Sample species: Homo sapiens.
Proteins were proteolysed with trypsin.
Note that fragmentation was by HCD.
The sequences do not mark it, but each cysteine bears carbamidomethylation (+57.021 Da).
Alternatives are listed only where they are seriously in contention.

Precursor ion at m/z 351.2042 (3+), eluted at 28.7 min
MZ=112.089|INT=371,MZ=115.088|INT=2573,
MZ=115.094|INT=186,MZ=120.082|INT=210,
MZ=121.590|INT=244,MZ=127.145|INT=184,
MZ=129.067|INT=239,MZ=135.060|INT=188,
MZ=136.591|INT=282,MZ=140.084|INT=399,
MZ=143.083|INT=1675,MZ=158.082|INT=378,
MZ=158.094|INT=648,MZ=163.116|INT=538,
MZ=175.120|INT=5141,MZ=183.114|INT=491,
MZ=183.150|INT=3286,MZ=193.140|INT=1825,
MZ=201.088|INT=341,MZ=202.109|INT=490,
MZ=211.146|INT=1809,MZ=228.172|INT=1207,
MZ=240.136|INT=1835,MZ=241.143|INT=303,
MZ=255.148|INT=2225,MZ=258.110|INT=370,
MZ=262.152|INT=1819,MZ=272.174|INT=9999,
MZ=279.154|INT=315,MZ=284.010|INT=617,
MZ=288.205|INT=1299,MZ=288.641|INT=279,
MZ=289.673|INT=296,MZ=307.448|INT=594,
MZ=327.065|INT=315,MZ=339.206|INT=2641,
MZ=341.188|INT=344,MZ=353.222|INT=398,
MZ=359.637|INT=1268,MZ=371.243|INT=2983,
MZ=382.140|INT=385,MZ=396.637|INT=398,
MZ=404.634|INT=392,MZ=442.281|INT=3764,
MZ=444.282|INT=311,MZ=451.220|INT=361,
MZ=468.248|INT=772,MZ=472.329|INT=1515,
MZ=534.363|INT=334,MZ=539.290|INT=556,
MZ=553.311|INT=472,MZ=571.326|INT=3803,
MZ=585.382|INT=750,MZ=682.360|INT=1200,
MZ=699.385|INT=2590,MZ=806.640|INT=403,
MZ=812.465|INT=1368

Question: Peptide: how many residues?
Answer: 10 residues in total.

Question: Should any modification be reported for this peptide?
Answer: The answer is no.

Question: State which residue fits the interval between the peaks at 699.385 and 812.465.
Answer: Taking the difference yields 113.080, in agreement with leucine or isoleucine (L/I), residue mass 113.084.

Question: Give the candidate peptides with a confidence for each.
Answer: AAPLQEAVPR [confident, 99%]

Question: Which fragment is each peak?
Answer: imm R-NH3 (112.09) | a2 (115.09) | y2^2+ (136.59) | b2 (143.08) | y1-NH3 (158.09) | y1 (175.12) | int(PL-CO) (183.15) | int(EA) (201.09) | int(PL) (211.15) | b3 (240.14) | y2-NH3 (255.15) | int(QE) (258.11) | y2 (272.17) | int(PLQ) (339.21) | y6-H2O^2+ (341.19) | b4 (353.22) | y3 (371.24) | y4 (442.28) | int(PLQE) (468.25) | int(PLQEA) (539.29) | y5-H2O (553.31) | y5 (571.33) | y6-NH3 (682.36) | y6 (699.39) | y7 (812.47)

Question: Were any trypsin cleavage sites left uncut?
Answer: No, none.

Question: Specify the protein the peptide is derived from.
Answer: Rho GTPase-activating protein 8 (ARHGAP8, P85298), residues 432 to 441.